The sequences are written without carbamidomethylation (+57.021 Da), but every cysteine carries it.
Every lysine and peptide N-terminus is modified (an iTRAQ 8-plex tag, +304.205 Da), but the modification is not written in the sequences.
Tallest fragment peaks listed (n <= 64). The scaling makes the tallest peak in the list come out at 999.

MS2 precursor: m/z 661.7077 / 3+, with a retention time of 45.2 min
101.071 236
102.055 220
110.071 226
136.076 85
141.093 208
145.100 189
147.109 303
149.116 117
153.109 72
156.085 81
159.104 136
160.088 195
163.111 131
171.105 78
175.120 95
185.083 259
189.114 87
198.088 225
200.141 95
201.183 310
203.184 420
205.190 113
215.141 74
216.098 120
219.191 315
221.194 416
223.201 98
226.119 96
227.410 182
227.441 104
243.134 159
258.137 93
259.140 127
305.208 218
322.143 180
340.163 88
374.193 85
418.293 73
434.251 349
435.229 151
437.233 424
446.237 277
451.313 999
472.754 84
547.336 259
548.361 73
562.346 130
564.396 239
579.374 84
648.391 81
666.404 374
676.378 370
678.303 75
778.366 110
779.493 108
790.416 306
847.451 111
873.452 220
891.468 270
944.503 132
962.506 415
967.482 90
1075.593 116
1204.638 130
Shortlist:
* ELENTALELSQK - 99%
Modifications: only the fixed ones; Formula: C72[13C]14H147N21[15N]2O29; Bond coverage: 11 of 11; Protein's organism: Capra hircus; Measured neutral mass: 1982.101 Da; Order not shown by the fragments: none
Explained peaks: {"imm(Q)": 101.071, "imm(E)": 102.055, "cleaved tag": 305.208, "b(1)": 434.251, "y(1)": 451.313, "b(2)": 547.336, "y(2)-17": 562.346, "y(2)": 579.374, "a(3)": 648.391, "y(3)": 666.404, "b(3)": 676.378, "y(4)": 779.493, "b(4)": 790.416, "b(5)-18": 873.452, "b(5)": 891.468, "b(6)-18": 944.503, "b(6)": 962.506, "b(7)": 1075.593, "b(8)": 1204.638}

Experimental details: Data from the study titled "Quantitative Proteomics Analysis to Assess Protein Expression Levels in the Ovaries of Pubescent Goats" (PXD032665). In terms of species, the sample is from Capra hircus. Digestion protease: trypsin. The measurements were made on Q Exactive HF.